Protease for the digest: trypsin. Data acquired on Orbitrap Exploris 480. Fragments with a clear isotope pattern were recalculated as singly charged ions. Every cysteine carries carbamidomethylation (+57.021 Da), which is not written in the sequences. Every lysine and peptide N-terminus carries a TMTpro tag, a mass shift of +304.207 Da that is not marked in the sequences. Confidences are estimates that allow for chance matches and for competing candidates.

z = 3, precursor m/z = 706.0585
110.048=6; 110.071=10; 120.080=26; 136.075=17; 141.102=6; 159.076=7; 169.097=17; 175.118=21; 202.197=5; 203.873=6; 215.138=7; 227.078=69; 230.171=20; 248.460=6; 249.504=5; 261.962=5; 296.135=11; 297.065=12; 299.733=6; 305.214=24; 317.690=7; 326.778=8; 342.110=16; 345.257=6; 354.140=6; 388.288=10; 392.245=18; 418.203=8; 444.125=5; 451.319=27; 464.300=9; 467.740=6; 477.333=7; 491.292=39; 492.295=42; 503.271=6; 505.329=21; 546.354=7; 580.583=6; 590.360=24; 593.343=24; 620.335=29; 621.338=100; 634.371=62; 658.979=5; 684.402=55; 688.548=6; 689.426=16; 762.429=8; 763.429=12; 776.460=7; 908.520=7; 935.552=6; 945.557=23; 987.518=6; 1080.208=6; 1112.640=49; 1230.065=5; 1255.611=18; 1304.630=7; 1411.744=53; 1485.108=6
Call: SIEQQNPAFLPLVAER (confidence 0.90)
Modifications: only the fixed ones
Formula: C89[13C]7H155N23[15N]2O28
Calculated mass: 2115.1649 Da
Precursor error: -5.3 ppm
Matched intensity: 27%
Bonds covered: 7 of 15
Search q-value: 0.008
Precursor neutral mass: 2115.154 Da
Peak identities: 634.37 b3 | 684.40 y6 | 1112.64 y10 | 120.08 imm. F | 305.21 intact tag | 505.33 b2 | 175.12 y1 | 392.25 b1 | 762.43 b4 | 477.33 a2